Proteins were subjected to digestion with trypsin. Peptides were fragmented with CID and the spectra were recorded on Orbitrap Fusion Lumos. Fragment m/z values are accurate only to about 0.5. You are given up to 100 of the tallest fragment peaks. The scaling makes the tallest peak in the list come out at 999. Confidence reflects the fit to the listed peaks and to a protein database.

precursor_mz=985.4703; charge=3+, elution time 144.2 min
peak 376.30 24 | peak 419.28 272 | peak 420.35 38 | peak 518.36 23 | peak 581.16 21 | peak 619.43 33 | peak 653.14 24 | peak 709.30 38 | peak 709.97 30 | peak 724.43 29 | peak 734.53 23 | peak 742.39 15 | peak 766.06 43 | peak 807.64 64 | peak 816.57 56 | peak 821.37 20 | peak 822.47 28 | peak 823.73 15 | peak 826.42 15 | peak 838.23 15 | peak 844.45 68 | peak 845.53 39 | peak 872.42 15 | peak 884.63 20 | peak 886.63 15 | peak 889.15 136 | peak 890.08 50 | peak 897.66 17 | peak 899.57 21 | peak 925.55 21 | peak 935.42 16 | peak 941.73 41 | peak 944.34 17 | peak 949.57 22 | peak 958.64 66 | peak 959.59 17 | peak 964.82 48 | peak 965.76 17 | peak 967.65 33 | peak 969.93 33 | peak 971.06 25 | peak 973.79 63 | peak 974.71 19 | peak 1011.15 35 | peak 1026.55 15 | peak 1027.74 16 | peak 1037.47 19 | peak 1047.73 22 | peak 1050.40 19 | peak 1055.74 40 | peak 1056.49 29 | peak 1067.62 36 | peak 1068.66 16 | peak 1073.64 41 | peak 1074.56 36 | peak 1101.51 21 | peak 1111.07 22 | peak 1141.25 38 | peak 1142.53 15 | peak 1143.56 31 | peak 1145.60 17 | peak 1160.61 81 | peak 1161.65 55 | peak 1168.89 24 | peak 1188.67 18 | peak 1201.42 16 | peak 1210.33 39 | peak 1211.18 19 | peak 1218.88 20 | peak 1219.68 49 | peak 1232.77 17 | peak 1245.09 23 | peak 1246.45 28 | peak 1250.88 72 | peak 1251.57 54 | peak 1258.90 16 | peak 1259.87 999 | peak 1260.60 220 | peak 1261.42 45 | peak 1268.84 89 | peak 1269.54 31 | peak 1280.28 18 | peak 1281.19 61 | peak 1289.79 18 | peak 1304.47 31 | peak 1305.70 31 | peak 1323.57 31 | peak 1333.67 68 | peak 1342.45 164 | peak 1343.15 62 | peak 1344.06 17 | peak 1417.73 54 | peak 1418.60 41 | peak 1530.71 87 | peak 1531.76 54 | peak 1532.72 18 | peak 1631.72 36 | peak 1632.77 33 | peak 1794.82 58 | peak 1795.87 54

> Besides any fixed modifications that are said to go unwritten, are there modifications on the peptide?
Yes. To be listed: a TMT 6/10/11-plex tag on the N-terminus.

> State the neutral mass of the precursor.
Multiplying (m/z − 1.00728) by 3 gives a neutral mass of 2953.389 Da.

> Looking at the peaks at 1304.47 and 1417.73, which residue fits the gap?
Taking the difference yields 113.26, in agreement with leucine or isoleucine (L/I), residue mass 113.08.

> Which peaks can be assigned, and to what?
y3 (419.28), y3 isotope (420.35), y4 (518.36), y5 (619.43), b11++ (766.06), b12++ (816.57), b5 (822.47), y7 (844.45), y7 isotope (845.53), b13-H2O++ (889.15), y8 (958.64), y8 isotope (959.59), y9 (1073.64), y9 isotope (1074.56), y10-NH3 (1143.56), y10 (1160.61), y10 isotope (1161.65), b20-H2O++ (1259.87), b20++ (1268.84), b9 (1304.47), y11 (1323.57), b21++ (1342.45), b10 (1417.73), b10 isotope (1418.60), b11 (1530.71), b11 isotope (1531.76), b12 (1631.72), b12 isotope (1632.77), b13 (1794.82), b13 isotope (1795.87)

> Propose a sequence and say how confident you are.
[TMT6plex]-SFDENGFDYLLTYSDNPQTVFPR (99%)